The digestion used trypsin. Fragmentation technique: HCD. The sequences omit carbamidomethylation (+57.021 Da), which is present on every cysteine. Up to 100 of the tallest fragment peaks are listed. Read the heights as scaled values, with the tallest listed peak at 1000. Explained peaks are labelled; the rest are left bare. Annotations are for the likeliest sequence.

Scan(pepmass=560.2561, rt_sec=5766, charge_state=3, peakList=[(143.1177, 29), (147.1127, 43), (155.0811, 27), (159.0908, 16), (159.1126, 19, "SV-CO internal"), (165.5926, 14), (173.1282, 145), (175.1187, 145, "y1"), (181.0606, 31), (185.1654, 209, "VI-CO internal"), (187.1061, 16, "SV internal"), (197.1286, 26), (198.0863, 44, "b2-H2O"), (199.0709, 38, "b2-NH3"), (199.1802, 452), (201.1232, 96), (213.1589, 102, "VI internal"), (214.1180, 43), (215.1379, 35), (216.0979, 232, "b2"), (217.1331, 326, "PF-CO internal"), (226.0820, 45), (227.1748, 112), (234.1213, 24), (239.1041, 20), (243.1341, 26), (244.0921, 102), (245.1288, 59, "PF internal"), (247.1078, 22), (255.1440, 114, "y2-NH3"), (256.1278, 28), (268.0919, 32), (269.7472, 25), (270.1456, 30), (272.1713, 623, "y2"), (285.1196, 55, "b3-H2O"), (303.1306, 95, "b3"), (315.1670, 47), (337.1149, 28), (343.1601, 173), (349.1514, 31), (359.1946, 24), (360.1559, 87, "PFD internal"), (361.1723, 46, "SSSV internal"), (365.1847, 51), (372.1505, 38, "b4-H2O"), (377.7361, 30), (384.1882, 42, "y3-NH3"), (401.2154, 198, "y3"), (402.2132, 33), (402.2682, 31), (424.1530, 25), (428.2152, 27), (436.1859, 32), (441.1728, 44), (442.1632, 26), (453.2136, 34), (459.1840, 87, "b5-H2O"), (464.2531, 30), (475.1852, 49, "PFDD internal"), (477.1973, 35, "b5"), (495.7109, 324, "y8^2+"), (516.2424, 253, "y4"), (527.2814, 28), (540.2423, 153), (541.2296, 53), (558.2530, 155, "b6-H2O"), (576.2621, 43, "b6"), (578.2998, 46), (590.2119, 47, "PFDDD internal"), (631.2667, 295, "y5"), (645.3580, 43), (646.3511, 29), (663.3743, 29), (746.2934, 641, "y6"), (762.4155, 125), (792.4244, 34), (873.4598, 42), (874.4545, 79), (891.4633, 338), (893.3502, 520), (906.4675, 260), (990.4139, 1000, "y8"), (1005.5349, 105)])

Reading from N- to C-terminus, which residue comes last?
Arginine, written R.

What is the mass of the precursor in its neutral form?
From (m/z − 1.00728) × 3 we get 1677.746 Da.

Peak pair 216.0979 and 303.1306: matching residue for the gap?
The gap comes to 87.0327. The residue that fits is serine (S), residue mass 87.0320.

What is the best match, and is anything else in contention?
SQSSSVIPFDDDEPR
How sure: firm
Probably mixed in: LIEAINVMSK [z=2] - y1 (147.1127); b2 (227.1748); y3 (365.1847); y4 (464.2531); y5 (578.2998); y7 (762.4155); y8 (891.4633)